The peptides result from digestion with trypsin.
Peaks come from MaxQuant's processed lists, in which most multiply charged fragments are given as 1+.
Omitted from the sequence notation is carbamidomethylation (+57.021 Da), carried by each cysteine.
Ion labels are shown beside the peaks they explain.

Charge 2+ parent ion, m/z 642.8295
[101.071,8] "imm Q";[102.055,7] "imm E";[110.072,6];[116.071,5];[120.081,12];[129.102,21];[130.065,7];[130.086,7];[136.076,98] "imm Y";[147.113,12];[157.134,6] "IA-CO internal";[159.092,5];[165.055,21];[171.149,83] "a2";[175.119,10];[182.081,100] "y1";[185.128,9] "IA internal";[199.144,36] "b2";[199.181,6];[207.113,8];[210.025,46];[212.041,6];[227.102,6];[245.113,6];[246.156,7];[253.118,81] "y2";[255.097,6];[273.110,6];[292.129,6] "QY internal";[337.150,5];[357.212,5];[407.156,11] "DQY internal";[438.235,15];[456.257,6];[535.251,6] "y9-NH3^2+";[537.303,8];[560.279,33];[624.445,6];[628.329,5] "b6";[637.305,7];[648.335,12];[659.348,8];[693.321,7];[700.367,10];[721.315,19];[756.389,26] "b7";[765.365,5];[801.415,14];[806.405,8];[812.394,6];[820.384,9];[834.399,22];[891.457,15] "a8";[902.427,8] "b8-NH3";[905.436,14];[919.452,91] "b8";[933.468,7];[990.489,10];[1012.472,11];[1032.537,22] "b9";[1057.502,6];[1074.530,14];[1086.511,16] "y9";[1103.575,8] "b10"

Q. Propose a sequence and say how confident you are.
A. {"VVGEKDQYIAY": 0.99}

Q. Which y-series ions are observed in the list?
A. y1, y2 and y9.

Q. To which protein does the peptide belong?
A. Ribulose bisphosphate carboxylase large chain (rbcL, Q3C1J4, Nicotiana sylvestris), residues 90 to 100 (other genes whose proteins hold it: 2).

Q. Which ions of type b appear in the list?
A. b2, b6, b7, b8, b9 and b10.

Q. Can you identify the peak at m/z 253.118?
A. Ion: y2. m/z: 253.118. Corresponds to the last 2 residues (AY), charge 1+.